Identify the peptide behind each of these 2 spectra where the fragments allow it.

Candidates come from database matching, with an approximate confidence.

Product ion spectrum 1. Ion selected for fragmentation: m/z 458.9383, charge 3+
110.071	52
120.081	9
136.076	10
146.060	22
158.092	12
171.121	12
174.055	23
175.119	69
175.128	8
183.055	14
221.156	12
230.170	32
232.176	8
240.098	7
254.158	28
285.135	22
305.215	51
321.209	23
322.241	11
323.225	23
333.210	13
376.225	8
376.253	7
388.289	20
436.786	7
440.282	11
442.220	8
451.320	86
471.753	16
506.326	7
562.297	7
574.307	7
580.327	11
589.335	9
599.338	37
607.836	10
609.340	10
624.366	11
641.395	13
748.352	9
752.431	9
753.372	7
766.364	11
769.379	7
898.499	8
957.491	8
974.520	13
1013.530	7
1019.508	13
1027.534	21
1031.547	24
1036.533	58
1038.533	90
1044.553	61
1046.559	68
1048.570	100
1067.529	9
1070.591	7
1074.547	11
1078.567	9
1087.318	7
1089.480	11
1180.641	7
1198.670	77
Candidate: no peptide assigned

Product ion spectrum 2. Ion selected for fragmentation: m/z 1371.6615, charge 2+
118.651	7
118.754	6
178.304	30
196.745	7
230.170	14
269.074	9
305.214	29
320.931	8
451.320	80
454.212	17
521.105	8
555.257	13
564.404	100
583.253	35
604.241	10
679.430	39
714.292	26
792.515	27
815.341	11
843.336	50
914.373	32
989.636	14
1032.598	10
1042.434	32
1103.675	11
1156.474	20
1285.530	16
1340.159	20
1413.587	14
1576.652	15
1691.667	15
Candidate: [+304.2071]-C[+45.9877]EMEAQNQEYNM[+15.9949]LLDIK[+304.2071]
Confidence in the match: 90%
Species: Mus musculus
Ion assignments: y2 564.404, y1 451.320, b4 843.336, y3 679.430, b2 583.253, b6 1042.434, b5 914.373, cleaved tag 305.214, y4 792.515, b3 714.292, b7 1156.474, b1 454.212, b10 1576.652, b9 1413.587, a2 555.257, a4 815.341

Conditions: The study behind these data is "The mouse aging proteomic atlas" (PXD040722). The analysed material came from Mus musculus. The protease here was trypsin. Measured on Orbitrap Fusion Lumos.